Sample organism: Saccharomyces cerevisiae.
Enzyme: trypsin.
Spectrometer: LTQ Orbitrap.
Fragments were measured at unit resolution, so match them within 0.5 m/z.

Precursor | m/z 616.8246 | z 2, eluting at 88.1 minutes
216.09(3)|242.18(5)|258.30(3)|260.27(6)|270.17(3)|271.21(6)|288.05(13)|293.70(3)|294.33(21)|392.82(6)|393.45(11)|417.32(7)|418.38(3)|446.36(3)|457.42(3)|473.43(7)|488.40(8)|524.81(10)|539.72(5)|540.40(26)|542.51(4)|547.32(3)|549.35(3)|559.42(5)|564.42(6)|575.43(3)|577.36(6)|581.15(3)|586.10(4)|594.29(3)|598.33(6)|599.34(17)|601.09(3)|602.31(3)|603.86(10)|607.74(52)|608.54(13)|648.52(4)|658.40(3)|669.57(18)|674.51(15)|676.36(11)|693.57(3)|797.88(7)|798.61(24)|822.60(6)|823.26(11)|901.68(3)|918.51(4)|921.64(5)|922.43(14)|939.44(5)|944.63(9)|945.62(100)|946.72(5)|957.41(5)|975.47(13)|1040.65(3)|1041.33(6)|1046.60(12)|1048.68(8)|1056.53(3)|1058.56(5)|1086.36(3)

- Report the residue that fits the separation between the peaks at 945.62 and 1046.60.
  The two peaks differ by 100.98; this matches threonine (T), residue mass 101.05.

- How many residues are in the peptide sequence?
  9 amino acid residues.

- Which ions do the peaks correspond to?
  y2 294.33
y3 393.45
y4 540.40
y5 669.57
y6 798.61
y7 945.62
y8 1046.60
b2 288.05
b4 564.42
b5 693.57
b7 939.44
b2-H2O 270.17
b3-H2O 417.32
b7-H2O 921.64
a2 260.27
precursor-H2O++ 607.74
y7 iso1 946.72

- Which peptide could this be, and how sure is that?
  - WTFEEFVLR[Label:13C(6)], probability 99%

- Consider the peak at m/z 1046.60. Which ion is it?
  The signal at m/z 1046.60 corresponds to y8, namely the last 8 residues (TFEEFVLR), charge 1+.

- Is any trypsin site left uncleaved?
  None present.